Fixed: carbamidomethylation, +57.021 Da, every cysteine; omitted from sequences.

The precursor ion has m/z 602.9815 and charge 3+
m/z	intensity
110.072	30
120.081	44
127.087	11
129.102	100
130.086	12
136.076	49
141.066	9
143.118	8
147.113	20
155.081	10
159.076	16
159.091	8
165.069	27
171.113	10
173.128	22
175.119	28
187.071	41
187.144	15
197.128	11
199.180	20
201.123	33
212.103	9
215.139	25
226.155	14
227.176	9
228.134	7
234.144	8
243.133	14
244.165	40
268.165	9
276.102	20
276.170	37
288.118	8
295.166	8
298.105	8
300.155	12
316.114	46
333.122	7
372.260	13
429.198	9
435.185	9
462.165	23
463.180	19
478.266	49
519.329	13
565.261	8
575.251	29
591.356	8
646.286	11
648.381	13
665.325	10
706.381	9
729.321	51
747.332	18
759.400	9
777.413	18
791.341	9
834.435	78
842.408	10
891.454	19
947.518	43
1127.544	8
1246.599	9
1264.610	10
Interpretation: M[Oxidation]QGEIATILGEEFKPK, very strong, 99%
Precursor mass error: -0.4 ppm; Matched intensity: 52%; Precursor neutral mass: 1805.923 Da; Peptide ends: one end was not made by the enzyme
Ions assigned:
m/z 120.081: immonium F
m/z 129.102: y1-H2O
m/z 130.086: y1-NH3
m/z 147.113: y1
m/z 212.103: b2-CH4SO
m/z 226.155: y2-H2O
m/z 244.165: y2
m/z 276.102: b2
m/z 298.105: GEE-H2O internal
m/z 300.155: GEI internal
m/z 316.114: GEE internal
m/z 333.122: b3
m/z 372.260: y3
m/z 429.198: LGEE internal
m/z 462.165: b4
m/z 463.180: GEEF internal
m/z 519.329: y4
m/z 575.251: b5
m/z 646.286: b6
m/z 729.321: b7-H2O
m/z 747.332: b7
m/z 759.400: y6-H2O
m/z 777.413: y6
m/z 834.435: y7
m/z 842.408: b8-H2O
m/z 947.518: y8

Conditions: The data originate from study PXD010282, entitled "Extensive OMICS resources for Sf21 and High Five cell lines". Species in the dataset: Spodoptera frugiperda and Trichoplusia ni. Sample details: strain: Sf21; material: cells; extract: tryptic peptides, high pH reversed-phase prefractionated; method: MaxQuant Andromeda peak list, HCD FTMS. Digest: trypsin. Fragments with a clear isotope pattern were recalculated as singly charged ions.